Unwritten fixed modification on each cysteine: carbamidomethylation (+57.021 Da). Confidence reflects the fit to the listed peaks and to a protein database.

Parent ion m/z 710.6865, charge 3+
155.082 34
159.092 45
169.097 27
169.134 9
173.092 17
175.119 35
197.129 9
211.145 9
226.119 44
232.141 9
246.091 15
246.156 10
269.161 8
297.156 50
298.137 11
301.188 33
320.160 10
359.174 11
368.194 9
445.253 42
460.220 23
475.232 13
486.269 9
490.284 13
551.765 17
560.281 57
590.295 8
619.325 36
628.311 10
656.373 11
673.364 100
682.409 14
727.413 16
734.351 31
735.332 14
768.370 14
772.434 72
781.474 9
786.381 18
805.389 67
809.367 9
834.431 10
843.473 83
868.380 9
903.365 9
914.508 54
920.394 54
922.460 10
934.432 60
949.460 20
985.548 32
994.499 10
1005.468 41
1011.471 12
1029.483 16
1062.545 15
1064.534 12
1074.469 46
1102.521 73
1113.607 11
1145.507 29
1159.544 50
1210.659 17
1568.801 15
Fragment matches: 673.364 = y6 | 843.473 = y8 | 772.434 = y7 | 560.281 = y5 | 914.508 = y9 | 920.394 = b9 | 297.156 = int(PGAA) | 1074.469 = b11 | 226.119 = int(PGA) | 445.253 = y4 | 175.119 = y1 | 985.548 = y10 | 1145.507 = b12 | 1210.659 = y13 | 475.232 = b5 | 1113.607 = y12 | 368.194 = int(PGAAA) | 903.365 = b9-NH3 | 232.141 = y2
Top candidate: AAFGQMEGQPGAAAAVLDNVGR - confident, 99%
Monoisotopic mass: 2129.0324 Da; Explained intensity: 45%; Cleavages seen: 13 of 21; Measured neutral mass: 2129.038 Da; Order not fixed by the main ion series: A1-Q5, M6-Q9, N19-V20

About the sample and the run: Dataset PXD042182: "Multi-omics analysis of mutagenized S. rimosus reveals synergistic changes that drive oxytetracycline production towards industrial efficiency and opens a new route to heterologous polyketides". The sample originates from Streptomyces rimosus subsp. rimosus. Recorded for this sample: material: cells. Cleavage enzyme: trypsin. Analysis was carried out on Q Exactive HF. Where isotope peaks gave a fragment's charge, it was converted to its singly charged m/z.